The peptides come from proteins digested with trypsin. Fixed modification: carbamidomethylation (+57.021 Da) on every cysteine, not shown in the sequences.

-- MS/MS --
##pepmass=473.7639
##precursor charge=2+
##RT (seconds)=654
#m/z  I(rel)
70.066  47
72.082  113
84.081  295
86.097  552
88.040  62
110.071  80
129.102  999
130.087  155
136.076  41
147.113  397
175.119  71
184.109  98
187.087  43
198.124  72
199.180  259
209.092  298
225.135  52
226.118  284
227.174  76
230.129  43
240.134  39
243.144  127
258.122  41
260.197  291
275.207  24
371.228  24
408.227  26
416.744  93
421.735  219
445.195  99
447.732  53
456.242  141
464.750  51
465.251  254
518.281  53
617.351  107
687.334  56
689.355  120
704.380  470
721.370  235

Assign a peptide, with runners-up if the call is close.
NKSVEEIK, very strong

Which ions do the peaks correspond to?
147.113  y1
260.197  y2
518.281  y4
617.351  y5
704.380  y6
416.744  y7 2+
243.144  b2
687.334  b6
129.102  y1-H2O
130.087  y1-NH3
371.228  y3-H2O
408.227  y7-NH3 2+
225.135  b2-H2O
226.118  b2-NH3
464.750  precursor-H2O 2+
465.251  precursor-NH3 2+
445.195  SVEE internal
72.082  immonium V
84.081  immonium K-NH3
86.097  immonium L/I

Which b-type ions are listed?
b2 and b6.

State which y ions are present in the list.
y1, y2, y4, y5, y6 and y7.

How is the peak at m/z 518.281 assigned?
Peak m/z 518.281 -> y4: the last 4 residues (EEIK), charge 1+.